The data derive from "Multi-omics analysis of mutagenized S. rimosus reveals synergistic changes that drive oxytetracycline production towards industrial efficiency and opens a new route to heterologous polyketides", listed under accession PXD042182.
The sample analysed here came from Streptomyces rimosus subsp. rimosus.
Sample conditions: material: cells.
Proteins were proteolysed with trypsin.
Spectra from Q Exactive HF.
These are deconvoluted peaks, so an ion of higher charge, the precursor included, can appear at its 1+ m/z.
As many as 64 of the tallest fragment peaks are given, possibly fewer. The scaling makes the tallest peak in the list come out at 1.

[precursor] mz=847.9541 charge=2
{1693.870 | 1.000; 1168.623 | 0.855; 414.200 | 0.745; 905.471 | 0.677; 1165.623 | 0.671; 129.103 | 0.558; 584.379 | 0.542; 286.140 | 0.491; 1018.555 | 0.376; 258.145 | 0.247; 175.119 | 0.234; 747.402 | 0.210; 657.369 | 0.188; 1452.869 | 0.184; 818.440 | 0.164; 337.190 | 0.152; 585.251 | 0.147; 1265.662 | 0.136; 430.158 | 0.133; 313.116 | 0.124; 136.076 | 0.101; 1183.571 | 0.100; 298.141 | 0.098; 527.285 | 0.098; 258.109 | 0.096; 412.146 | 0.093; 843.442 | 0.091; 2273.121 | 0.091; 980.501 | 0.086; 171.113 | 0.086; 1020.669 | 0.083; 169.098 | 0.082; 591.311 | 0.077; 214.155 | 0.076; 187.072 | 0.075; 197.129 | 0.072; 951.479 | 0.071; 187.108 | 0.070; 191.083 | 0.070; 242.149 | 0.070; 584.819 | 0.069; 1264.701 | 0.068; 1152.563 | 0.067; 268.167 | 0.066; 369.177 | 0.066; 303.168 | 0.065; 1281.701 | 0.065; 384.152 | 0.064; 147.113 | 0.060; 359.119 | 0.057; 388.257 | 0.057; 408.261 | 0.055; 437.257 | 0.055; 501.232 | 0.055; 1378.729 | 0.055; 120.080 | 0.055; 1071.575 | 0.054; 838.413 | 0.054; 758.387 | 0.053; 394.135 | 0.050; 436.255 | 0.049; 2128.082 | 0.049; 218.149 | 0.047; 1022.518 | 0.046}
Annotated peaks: {"y1 +K": 147.113, "y2 +A": 218.149, "y4 +GL": 388.257, "y6 +PV": 584.379, "y11": 1071.575, "y12 +P": 1168.623, "y12++": 584.819, "y13 +L": 1281.701, "b2 +(cam)-VE": 286.140, "b3 +Q": 414.200, "b4 +L": 527.285, "a1": 129.103, "a2": 258.145, "int(GLA)": 242.149, "int(DPVG)": 369.177, "int(PSGDLD)": 585.251}
Call: (cam)-VEQLPSGDLDPVGLAK
Posterior probability: 60%
Other contenders: VE(cam)QLPSGDLDPVGLAK (prob. 10%)